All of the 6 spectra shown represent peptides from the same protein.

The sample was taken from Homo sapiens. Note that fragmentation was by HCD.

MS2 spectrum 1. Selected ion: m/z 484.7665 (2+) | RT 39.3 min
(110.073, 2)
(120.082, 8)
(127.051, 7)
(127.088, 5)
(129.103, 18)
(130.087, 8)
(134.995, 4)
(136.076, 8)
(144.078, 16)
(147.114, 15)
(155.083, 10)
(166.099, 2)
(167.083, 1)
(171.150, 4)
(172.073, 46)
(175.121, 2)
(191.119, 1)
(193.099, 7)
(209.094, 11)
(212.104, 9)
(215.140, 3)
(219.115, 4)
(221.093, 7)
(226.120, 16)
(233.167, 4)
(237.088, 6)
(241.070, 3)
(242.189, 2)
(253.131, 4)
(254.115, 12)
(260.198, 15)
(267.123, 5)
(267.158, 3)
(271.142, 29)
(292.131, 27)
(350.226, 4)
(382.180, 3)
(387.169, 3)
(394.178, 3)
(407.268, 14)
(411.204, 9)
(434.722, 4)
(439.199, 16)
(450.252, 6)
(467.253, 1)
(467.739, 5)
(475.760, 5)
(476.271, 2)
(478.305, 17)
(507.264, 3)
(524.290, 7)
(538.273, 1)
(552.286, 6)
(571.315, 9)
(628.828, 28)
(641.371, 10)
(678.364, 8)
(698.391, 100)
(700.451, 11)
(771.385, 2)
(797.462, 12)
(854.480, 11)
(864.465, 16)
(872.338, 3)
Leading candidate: NGVGYAFIK, 99%
Ions assigned: y6 698.39, b2 172.07, b3 271.14, int. GYA 292.13, y1-H2O 129.10, y4 478.31, int. GYAF 439.20, a2 144.08, y1 147.11, y2 260.20, y3 407.27, y7 797.46, b3-NH3 254.12, y8 854.48, y5 641.37, F immonium 120.08, Y immonium 136.08, y1-NH3 130.09, int. GY 221.09, int. GY-CO 193.10, prec-H2O(2+) 475.76, int. AF 219.12, b3-H2O 253.13, int. YAF 382.18, y2-H2O 242.19, int. AF-CO 191.12

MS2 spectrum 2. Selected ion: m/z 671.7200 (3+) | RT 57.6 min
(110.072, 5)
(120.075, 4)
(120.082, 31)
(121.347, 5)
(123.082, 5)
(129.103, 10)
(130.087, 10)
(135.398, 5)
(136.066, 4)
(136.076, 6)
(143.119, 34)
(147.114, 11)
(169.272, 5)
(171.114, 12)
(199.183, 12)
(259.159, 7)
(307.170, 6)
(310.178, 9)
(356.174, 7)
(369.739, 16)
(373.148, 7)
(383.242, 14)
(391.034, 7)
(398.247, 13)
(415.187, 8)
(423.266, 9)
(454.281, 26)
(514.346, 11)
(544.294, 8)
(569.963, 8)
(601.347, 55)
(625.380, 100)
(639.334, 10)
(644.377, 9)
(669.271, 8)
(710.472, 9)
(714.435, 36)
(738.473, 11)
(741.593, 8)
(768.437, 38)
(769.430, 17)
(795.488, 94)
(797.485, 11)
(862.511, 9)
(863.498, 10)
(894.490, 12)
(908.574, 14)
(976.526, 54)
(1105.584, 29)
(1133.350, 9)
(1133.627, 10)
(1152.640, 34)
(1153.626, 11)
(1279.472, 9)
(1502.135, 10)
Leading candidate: RLLGGQLGLEDFIFAHVK, 99%
Ions assigned: b6 625.38, b8 795.49, y5 601.35, y8 976.53, y6 714.44, b11 1152.64, int. LG-CO 143.12, F immonium 120.08, y9 1105.58, y4 454.28, b7(2+) 369.74, b9 908.57, y3 383.24, b8(2+) 398.25, int. LG 171.11, y1 147.11, b7 738.47, y1-NH3 130.09, y1-H2O 129.10, b4-NH3 423.27, a7 710.47, int. GLED 415.19, y9-H2O(2+) 544.29, int. FAH 356.17, H immonium 110.07

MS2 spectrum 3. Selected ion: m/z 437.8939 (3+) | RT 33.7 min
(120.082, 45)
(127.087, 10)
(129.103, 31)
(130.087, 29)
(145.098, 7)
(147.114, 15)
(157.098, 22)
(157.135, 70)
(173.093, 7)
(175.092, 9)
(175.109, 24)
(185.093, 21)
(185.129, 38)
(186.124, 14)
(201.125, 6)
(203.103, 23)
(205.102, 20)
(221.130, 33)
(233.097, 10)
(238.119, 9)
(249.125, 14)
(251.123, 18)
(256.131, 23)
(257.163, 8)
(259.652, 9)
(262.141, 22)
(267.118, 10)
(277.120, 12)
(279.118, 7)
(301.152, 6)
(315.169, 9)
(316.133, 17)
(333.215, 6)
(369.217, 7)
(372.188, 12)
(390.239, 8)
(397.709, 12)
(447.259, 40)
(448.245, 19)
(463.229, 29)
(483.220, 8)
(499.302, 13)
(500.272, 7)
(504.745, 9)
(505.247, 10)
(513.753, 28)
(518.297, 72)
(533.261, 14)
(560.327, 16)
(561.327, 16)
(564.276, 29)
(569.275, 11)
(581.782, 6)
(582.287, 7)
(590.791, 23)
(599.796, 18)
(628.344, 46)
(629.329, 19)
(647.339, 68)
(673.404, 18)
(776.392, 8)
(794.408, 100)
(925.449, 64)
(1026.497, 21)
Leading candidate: LATTMFEAGKDK, 99%
Ions assigned: y7 794.41, y5 518.30, a2 157.14, y6 647.34, y8 925.45, F immonium 120.08, y4 447.26, b2 185.13, y1-H2O 129.10, y10(2+) 564.28, y1-NH3 130.09, y8(2+) 463.23, y9(2+) 513.75, int. TT-CO 175.11, int. TT 203.10, y11-H2O(2+) 590.79, y2 262.14, int. TT-H2O 185.09, y9 1026.50, int. TM-CO 205.10, y6-H2O 629.33, y11(2+) 599.80, int. MF-CO 251.12, y1 147.11, int. FE-CO 249.13, int. GK 186.12, int. FE 277.12, y7(2+) 397.71, int. AGKD 372.19, int. TM 233.10, y9-H2O(2+)+i 505.25, y5(2+) 259.65, y6-H2O(2+) 315.17, y9-H2O(2+) 504.75, y7-H2O 776.39, y3 390.24, int. AGK 257.16, b4-H2O 369.22, int. AT 173.09, int. AT-CO 145.10, int. MF 279.12, int. GKD 301.15

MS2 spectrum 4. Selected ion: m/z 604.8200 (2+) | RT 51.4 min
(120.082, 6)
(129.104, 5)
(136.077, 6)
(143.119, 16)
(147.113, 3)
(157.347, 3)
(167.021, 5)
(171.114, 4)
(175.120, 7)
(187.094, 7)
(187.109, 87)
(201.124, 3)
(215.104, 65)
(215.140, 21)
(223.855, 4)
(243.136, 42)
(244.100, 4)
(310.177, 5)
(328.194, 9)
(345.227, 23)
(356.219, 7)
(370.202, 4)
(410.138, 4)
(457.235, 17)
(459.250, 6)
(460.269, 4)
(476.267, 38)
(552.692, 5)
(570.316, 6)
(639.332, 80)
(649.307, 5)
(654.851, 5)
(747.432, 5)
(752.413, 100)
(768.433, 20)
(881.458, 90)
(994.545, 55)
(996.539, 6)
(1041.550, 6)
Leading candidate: DVLELYMGIR, 90%
Ions assigned: y6 752.41, y7 881.46, a2 187.11, y5 639.33, b2 215.10, y8 994.55, int. LE 243.14, y4 476.27, y3 345.23, int. LE-CO 215.14, b4 457.24, int. GI-CO 143.12, b3 328.19, y1 175.12, int. LEL 356.22, Y immonium 136.08, b5 570.32, b3-H2O 310.18, int. GI 171.11

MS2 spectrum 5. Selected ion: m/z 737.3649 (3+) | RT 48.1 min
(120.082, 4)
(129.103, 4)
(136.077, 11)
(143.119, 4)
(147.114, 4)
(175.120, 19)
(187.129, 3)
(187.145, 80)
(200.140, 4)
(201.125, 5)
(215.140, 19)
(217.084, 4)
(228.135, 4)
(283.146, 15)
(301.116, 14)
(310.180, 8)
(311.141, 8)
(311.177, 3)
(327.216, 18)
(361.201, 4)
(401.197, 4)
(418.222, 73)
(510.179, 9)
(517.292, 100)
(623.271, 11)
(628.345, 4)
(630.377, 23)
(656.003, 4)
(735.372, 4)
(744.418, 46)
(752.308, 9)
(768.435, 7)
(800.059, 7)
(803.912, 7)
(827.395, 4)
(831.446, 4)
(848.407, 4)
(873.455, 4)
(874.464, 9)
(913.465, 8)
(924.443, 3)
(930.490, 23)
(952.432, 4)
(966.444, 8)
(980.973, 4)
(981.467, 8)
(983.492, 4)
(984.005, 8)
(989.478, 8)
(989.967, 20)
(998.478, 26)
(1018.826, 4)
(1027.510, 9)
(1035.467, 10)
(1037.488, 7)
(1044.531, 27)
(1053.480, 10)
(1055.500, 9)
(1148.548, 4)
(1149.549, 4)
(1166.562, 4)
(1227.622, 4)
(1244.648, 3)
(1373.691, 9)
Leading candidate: (ac)-IC(cam)VGDHIESINGENIVGWR, 99%
Ions assigned: y4 517.29, y3 418.22, y6 744.42, y9 1044.53, y8 930.49, y5 630.38, y1 175.12, int. NGE 301.12, b9 1053.48, b9-H2O 1035.47, y9-NH3 1027.51, y12 1373.69, b8 966.44, y8-NH3 913.47, y14-NH3(2+) 803.91, int. SI 201.13, int. IN-CO 200.14, b10 1166.56, b10-H2O+i 1149.55, int. IN 228.14, y11-NH3 1227.62, y2 361.20, int. ES 217.08, b10-H2O 1148.55, y3-NH3 401.20, y13-NH3(2+) 735.37, y11 1244.65

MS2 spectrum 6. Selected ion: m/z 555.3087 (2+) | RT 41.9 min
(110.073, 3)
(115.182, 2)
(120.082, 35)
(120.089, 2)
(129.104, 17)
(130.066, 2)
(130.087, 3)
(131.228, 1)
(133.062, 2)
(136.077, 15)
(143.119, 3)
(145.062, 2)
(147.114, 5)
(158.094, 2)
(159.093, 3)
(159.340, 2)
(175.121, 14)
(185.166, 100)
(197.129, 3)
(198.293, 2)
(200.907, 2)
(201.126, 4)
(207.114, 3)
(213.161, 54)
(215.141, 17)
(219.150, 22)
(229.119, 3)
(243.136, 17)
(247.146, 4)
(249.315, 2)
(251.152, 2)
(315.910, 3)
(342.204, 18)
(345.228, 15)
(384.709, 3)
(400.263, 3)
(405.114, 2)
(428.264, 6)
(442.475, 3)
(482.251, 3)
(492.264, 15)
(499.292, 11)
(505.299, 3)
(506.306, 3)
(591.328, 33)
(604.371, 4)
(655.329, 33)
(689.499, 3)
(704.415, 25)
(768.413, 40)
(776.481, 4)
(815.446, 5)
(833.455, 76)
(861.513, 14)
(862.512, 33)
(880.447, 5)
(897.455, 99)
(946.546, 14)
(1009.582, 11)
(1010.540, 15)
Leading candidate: VLELYM(ox)GIR, 99%
Ions assigned: a2 185.17, y7 897.46, y7-CH4SO 833.46, b2 213.16, y6 768.41, y5-CH4SO 591.33, y5 655.33, y6-CH4SO 704.42, b3 342.20, int. LE 243.14, int. LE-CO 215.14, y4 492.26, y8 1010.54, y3 345.23, Y immonium 136.08, y1 175.12, y8-CH4SO 946.55, y4-CH4SO 428.26, y6(2+) 384.71, y1-NH3 158.09

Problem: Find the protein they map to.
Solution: PDZ domain-containing protein GIPC2 (GIPC2, Q8TF65).

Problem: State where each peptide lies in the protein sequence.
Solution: RLLGGQLGLEDFIFAHVK (95-112), NGVGYAFIK (134-142), ICVGDHIESINGENIVGWR (156-174), DVLELYMGIR (252-261), VLELYMGIR (253-261), LATTMFEAGKDK (265-276).

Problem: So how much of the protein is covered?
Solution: 22% coverage, from 68 of 315 residues.